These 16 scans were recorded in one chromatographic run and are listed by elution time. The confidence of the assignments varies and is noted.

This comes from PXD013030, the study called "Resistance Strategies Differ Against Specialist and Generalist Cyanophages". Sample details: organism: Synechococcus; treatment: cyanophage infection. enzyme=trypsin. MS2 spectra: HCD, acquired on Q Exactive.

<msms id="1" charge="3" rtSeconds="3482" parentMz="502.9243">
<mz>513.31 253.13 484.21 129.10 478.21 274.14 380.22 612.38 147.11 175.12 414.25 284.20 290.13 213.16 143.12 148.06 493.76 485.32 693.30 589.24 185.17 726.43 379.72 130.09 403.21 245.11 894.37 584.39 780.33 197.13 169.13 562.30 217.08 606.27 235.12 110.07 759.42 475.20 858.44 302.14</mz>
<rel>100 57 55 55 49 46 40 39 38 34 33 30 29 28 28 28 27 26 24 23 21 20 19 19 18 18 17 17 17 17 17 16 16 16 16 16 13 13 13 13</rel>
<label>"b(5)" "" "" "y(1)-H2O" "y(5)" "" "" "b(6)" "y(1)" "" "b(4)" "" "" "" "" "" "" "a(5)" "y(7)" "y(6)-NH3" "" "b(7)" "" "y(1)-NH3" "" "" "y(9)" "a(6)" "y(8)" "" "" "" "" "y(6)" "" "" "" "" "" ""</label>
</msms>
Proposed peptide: RGSLVVNSSQGGGC(+57.02)K via the M+1 peak (prob. 99%)
Share of listed intensity explained: 44%
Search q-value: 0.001

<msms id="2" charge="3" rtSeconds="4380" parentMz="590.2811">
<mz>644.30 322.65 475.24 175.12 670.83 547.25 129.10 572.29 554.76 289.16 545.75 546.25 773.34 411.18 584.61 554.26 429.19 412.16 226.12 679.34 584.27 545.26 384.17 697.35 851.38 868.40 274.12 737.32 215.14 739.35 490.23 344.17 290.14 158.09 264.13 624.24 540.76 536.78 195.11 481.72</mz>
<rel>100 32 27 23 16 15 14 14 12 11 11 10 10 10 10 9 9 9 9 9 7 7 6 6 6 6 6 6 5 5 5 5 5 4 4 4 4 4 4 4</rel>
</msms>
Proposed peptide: not identified

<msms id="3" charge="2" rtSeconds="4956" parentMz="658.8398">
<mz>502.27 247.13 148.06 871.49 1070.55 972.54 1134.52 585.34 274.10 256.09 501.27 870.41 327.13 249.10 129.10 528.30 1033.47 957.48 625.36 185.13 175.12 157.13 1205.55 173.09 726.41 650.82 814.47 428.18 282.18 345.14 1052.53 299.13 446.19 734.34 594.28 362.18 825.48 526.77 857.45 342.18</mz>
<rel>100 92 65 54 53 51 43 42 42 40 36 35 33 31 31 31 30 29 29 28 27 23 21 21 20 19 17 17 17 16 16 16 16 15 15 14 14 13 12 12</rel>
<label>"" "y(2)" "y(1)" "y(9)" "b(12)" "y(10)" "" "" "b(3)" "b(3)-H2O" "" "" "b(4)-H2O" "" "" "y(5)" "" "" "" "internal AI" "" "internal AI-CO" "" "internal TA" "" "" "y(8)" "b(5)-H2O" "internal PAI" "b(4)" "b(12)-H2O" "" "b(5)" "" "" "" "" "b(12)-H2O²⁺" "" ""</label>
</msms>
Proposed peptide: GDTATGGTKPAIVE (prob. 99%)
Precursor error: +2.3 ppm
Share of listed intensity explained: 52%
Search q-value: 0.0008
Cleavage: one end was not made by the enzyme

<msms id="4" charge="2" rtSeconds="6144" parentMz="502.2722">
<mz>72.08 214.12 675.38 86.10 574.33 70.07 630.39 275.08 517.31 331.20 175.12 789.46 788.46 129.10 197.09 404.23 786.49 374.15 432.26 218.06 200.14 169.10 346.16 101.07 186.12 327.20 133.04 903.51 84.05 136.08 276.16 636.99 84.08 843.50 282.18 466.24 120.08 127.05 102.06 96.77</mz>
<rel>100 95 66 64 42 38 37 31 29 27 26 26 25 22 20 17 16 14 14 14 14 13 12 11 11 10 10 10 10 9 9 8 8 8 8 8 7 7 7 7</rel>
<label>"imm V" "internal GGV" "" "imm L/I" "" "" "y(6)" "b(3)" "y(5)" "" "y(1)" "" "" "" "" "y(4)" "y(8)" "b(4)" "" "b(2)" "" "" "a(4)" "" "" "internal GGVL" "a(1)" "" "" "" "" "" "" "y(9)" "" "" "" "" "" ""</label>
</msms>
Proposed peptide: C(+57.02)GGVLLATGR (prob. 99%)
Precursor error: +1.8 ppm
Share of listed intensity explained: 53%
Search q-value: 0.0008
Cleavage: one end was not made by the enzyme

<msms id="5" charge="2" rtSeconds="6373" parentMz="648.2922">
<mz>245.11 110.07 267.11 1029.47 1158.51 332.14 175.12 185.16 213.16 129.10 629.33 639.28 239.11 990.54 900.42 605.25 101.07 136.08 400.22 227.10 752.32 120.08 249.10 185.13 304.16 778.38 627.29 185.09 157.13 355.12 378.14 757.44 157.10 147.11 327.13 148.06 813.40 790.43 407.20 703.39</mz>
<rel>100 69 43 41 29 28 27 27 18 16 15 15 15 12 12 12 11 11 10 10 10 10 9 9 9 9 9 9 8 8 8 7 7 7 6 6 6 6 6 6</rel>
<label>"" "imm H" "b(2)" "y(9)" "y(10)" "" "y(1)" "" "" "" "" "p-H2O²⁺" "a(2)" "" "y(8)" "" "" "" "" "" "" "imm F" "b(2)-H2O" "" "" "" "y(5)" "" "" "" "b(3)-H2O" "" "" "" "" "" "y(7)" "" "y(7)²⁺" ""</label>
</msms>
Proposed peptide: HEESSVSSMFR (prob. 99%)
Precursor error: +6.7 ppm
Share of listed intensity explained: 44%
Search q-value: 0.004
Cleavage: one end was not made by the enzyme

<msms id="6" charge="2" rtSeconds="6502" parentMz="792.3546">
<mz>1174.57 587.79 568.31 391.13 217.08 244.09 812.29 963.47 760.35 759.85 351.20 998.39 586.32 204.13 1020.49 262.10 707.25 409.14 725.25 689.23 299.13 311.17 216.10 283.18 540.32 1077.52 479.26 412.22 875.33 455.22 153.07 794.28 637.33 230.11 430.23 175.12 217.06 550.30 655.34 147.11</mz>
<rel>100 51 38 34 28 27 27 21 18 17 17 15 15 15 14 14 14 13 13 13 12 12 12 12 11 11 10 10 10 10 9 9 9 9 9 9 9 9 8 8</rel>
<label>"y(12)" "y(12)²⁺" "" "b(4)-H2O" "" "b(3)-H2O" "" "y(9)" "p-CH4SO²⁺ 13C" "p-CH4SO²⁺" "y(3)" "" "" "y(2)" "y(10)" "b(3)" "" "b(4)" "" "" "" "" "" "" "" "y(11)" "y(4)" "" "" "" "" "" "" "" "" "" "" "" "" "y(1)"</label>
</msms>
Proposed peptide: SSSM(+15.99)PGGPGQAMQFGK via the M+1 peak (prob. 99%)
Share of listed intensity explained: 53%
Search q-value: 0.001

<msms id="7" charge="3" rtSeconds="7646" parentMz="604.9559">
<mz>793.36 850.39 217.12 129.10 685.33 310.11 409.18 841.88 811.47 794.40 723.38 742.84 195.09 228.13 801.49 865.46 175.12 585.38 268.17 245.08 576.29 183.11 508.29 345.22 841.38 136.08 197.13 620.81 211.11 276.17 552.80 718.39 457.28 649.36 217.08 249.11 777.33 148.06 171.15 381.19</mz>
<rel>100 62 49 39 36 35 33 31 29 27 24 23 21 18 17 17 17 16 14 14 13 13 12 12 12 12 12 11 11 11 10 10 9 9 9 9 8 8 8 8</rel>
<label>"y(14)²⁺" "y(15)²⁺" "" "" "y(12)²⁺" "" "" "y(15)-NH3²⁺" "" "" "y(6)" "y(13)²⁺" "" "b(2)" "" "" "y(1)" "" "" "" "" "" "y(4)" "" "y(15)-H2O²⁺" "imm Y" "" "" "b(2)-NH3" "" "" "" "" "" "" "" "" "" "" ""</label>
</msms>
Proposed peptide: LNTDENPNVASQYGIR + a sodium ion in place of a proton (+21.982 Da) (site open) (prob. 90%)

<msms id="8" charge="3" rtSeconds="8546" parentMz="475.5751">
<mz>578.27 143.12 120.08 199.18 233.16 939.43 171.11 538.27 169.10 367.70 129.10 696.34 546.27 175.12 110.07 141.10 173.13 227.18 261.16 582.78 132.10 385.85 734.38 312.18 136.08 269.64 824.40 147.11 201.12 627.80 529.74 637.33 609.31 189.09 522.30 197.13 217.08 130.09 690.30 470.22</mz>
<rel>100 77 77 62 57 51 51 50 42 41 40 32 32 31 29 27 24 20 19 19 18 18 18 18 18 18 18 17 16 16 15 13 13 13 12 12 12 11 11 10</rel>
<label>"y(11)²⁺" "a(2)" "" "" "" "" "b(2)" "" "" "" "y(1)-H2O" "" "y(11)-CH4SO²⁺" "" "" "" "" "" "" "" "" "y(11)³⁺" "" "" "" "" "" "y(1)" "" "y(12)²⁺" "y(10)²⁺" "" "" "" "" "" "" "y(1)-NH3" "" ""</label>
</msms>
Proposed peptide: GLVPAIEAADAM(+15.99)TK with a sodium ion in place of a proton (+21.982 Da); the site is not settled (prob. 40%) / another sequence or form (prob. 60%)

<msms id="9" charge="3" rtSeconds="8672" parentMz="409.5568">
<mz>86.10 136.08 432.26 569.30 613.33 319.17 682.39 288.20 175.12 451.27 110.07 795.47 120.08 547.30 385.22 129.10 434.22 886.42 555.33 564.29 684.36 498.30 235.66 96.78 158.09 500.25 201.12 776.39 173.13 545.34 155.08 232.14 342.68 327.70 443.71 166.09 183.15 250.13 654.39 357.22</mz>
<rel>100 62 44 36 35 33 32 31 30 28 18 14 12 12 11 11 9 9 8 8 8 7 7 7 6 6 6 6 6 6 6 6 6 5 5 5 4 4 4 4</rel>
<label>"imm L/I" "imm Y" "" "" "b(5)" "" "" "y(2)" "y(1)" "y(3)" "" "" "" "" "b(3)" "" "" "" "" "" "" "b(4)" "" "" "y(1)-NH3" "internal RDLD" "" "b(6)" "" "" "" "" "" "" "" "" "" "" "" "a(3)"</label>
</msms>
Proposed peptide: IRDLDYYLR (prob. 85%) / LRDLDYYLR (prob. 10%)
Precursor error: +2.5 ppm
Share of listed intensity explained: 50%
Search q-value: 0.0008
Cleavage: one end was not made by the enzyme

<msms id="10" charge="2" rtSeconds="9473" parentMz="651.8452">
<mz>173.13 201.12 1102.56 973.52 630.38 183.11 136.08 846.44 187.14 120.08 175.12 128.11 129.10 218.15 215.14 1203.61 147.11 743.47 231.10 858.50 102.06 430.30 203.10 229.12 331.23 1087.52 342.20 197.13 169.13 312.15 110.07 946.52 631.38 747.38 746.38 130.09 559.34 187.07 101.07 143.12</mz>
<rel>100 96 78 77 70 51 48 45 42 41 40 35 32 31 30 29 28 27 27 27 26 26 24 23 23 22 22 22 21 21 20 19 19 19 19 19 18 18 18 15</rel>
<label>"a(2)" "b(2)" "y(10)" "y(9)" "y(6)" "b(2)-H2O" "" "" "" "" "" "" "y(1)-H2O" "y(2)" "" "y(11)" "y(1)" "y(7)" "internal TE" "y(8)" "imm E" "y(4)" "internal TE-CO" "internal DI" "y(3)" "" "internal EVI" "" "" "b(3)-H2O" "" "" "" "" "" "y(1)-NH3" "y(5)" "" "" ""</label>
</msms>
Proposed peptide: VTEDDIAEVIAK (prob. 99%)
Precursor error: +3.4 ppm
Share of listed intensity explained: 64%
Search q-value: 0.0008
Cleavage: one end was not made by the enzyme

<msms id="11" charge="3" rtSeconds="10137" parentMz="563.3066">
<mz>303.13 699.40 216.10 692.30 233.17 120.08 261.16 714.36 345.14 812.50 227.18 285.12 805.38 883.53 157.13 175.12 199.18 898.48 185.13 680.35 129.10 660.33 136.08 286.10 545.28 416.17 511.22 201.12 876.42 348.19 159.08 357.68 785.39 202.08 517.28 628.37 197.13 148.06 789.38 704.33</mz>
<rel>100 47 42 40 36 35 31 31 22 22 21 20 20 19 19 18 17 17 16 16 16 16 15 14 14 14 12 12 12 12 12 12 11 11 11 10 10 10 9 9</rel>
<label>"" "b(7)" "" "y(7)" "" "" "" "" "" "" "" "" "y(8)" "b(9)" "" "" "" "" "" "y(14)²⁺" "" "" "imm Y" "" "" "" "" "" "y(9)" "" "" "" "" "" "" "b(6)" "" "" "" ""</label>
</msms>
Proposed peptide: TKVDALAIAIGTSHGAY (prob. 90%)
Precursor error: +2.3 ppm
Share of listed intensity explained: 22%
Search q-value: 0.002
Cleavage: one end was not made by the enzyme

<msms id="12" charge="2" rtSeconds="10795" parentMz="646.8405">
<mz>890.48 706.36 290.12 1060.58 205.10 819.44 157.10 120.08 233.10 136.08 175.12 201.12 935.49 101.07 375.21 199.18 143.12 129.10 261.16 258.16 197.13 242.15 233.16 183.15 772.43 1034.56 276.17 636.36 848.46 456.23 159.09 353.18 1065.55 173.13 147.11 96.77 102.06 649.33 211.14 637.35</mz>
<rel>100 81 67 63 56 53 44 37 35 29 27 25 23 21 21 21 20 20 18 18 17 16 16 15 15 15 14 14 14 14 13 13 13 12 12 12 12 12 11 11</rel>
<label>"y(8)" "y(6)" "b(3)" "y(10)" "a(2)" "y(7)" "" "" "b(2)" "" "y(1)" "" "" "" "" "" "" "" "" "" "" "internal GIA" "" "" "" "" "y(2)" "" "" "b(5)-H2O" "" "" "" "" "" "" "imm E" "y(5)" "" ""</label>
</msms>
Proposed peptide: TMGIALGMIETR (prob. 99%)
Precursor error: +2.8 ppm
Share of listed intensity explained: 52%
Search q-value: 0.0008
Cleavage: one end was not made by the enzyme

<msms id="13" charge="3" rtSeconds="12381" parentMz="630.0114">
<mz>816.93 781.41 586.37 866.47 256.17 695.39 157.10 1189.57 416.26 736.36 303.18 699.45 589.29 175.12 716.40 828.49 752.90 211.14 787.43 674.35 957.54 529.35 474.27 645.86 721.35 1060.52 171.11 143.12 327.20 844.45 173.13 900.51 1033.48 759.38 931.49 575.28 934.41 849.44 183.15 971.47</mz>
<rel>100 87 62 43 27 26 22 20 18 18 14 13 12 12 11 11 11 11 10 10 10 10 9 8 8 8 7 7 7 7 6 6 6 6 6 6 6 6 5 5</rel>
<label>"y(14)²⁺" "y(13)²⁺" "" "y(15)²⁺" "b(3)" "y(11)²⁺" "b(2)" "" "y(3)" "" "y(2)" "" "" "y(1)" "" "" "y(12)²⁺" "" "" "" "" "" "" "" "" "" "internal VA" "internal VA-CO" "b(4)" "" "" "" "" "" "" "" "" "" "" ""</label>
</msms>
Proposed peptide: GVVAGDRPQRLAETLQR with a sodium ion in place of a proton (+21.982 Da); the site is not settled (prob. 90%)

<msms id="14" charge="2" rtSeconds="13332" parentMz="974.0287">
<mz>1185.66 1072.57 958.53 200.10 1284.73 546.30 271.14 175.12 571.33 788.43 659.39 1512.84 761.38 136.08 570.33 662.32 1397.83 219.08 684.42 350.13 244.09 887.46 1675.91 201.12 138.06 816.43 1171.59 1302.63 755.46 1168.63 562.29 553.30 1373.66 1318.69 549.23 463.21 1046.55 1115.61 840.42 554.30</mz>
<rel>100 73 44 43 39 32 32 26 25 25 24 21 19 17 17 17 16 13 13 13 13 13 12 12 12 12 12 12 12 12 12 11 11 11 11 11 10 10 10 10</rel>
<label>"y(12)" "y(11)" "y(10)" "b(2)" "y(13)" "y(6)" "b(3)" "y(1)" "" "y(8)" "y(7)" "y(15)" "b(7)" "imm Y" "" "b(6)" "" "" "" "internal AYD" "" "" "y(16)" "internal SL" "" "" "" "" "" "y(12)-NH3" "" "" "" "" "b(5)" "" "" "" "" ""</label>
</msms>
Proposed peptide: AQAYDLVLNGLELGGGSLR via the M+1 peak (prob. 65%) / AQAYDIVLNGLEIGGGSLR via the M+1 peak (prob. 30%)

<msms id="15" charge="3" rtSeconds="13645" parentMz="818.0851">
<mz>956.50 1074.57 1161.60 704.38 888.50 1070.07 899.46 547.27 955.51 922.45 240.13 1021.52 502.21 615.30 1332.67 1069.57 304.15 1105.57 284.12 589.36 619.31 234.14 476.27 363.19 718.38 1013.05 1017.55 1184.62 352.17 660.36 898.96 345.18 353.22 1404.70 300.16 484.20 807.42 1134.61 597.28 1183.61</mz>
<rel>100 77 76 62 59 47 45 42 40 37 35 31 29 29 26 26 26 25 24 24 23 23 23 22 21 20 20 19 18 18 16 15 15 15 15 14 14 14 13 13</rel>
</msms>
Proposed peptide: unknown

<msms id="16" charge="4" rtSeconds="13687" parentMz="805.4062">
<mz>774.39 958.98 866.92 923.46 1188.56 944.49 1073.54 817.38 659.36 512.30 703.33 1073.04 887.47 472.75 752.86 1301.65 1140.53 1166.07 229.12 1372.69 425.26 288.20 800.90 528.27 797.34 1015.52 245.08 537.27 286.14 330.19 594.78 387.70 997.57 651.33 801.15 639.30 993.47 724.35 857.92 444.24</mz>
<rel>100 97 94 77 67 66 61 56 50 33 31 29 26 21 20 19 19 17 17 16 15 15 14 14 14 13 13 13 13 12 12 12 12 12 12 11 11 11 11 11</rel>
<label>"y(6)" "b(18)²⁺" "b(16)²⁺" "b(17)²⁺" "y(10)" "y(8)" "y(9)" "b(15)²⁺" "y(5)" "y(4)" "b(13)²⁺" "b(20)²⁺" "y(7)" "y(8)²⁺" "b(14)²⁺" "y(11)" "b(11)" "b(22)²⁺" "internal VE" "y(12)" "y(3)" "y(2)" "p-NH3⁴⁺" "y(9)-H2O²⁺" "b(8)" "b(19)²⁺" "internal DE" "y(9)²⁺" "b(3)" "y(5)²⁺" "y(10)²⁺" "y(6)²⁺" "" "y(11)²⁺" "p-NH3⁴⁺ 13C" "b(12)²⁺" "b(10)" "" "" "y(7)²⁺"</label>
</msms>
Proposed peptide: DAVDATHSPVFHQVEVLAIDEGLDFSHLR via the M+1 peak (prob. 50%) / DAVDATHSPVFHQVEVLALDEGLDFSHLR via the M+1 peak (prob. 50%)